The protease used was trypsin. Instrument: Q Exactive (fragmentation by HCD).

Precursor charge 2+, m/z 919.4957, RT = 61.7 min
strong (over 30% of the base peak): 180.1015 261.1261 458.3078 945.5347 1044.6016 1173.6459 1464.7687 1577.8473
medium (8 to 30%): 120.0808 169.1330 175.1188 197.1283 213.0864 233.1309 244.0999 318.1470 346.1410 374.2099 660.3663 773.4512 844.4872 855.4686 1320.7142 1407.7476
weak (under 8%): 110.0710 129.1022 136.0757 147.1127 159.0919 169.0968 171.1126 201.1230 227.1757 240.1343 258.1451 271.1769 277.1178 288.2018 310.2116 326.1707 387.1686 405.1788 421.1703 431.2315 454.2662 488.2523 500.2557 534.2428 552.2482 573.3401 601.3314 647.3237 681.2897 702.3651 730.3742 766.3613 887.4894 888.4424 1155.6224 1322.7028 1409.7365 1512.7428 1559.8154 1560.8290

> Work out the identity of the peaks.
175.1188 is y1, 288.2018 is y2, 458.3078 is y4, 573.3401 is y5, 660.3663 is y6, 773.4512 is y7, 844.4872 is y8, 945.5347 is y9, 1044.6016 is y10, 1173.6459 is y11, 1320.7142 is y12, 1407.7476 is y13, 1464.7687 is y14, 1577.8473 is y15, 261.1261 is b2, 374.2099 is b3, 431.2315 is b4, 271.1769 is y2-NH3, 1560.8290 is y15-NH3, 197.1283 is b2-CH4SO, 310.2116 is b3-CH4SO, 454.2662 is b5-CH4SO, 500.2557 is b5-H2O, 601.3314 is b6-CH4SO, 647.3237 is b6-H2O, 730.3742 is b7-CH4SO, 233.1309 is a2, 887.4894 is parent-CH4SO++, 171.1126 is int. LG, 201.1230 is int. VT, 227.1757 is int. II, 240.1343 is int. LGS-H2O, 258.1451 is int. LGS, 277.1178 is int. FE, 318.1470 is int. M(+15.99)LG, 405.1788 is int. M(+15.99)LGS, 421.1703 is int. GSFE, 120.0808 is imm F

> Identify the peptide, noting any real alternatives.
IM(+15.99)LGSFEVTALSDGIIR (prob. 99%)

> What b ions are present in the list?
b2, b3 and b4.

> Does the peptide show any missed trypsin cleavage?
The peptide contains none.

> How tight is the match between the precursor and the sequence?
Using the theoretical m/z of 919.4900, one obtains an error of +6.2 ppm.

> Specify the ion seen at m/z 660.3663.
The identity of the m/z 660.3663 peak is y6: the last 6 residues (SDGIIR), charge 1+.